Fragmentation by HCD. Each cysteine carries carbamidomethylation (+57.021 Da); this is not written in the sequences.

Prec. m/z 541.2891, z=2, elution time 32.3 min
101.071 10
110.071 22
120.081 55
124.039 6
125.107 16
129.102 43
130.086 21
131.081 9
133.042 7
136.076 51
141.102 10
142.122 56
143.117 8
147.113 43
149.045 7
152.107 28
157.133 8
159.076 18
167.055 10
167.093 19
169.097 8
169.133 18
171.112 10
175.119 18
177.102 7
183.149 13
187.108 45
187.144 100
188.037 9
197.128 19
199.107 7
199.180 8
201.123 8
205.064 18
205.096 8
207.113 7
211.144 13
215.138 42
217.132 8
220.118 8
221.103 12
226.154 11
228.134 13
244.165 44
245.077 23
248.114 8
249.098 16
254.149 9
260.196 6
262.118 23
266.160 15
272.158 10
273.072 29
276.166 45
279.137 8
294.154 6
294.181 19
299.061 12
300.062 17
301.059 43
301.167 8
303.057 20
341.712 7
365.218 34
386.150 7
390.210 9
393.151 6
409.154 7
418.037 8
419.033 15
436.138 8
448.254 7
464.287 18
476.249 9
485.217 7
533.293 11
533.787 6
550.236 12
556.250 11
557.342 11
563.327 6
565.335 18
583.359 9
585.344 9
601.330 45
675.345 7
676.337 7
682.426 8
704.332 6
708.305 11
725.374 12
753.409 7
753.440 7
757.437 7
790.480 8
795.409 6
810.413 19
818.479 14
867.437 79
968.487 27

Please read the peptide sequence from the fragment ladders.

A precursor at m/z 541.2891 with charge 2+ means a neutral mass of 1080.564 Da.

The y ladder begins at 19.018 (water plus a proton) and is read from the C-terminus:
y1 147.113: +128.095 = K
y2 294.181: +147.068 = F
y3 365.218: +71.037 = A
y4 464.287: +99.069 = V
y5 565.335: +101.048 = T
y(n) 810.413: +245.078 = possibly M + N (order not shown)
y(n) 867.437: +57.024 = G
y(n) 968.487: +101.050 = T
The gap from the last y ion to the whole peptide (MH+) is 113.08, which corresponds to L/I

Reading the b ions from the N-terminus, with a proton (1.007) as the start:
b2 215.138: +214.131 = possibly L/I + T (order not shown)
b3 272.158: +57.020 = G

From these steps alone: LTG[245.078]TVAFK. I and L are not distinguished.

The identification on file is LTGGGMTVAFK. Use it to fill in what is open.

GGM accounts for the 245.078 gap (calc. 245.083).
Whole peptide: calculated 1080.564 Da, measured 1080.564.

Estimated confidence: 0.99
Fragment annotation:
187.144,a2
867.437,y9
120.081,Imm-F
244.165,a3
129.102,y1-H2O
147.113,y1
215.138,b2
365.218,y3
968.487,y10
130.086,y1-NH3
294.181,y2
810.413,y8
197.128,b2-H2O
565.335,y5
464.287,y4
272.158,b3
254.149,b3-H2O